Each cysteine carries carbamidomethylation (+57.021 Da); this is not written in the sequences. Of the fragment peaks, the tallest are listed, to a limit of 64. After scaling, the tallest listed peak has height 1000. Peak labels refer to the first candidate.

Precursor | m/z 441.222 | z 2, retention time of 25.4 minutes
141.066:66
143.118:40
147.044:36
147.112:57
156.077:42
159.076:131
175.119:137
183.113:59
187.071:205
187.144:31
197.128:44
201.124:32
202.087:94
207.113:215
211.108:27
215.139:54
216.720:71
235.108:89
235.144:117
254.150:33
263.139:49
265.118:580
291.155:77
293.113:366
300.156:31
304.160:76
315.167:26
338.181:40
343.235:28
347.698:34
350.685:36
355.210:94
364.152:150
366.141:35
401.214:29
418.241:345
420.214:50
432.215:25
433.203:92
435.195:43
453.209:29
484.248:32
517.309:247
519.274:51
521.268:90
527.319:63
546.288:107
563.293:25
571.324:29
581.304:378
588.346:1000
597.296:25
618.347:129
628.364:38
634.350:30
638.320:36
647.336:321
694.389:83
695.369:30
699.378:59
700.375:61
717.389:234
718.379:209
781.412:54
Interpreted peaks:
y1+ 175.119
a2+ 207.113
b2+ 235.108
y2+ 304.160
y5-H2O++ 315.167
y6-H2O++ 350.685
precursor-H2O++ 432.215
y3+ 433.203
y4+ 546.288
y5+ 647.336
y6+ 718.379
Suggested sequence: YATLEER
Confidence: 99%
Competing matches: none in contention
Molecular formula: C38H60N10O14
Cleavages seen: 6 of 6
Organism: Bos taurus
Probable second peptide in the scan: YEAVGSVR/2 at m/z 440.73, with b2+ 293.113, b3+ 364.152, y4+ 418.241, y5+ 517.309, y6+ 588.346, y7+ 717.389

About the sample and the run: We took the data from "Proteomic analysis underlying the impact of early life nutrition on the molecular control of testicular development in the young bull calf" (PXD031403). Material from Bos taurus was analysed. Sample conditions: material: testes parenchyma. Digestion of the proteins employed trypsin. Acquired on Q Exactive with HCD.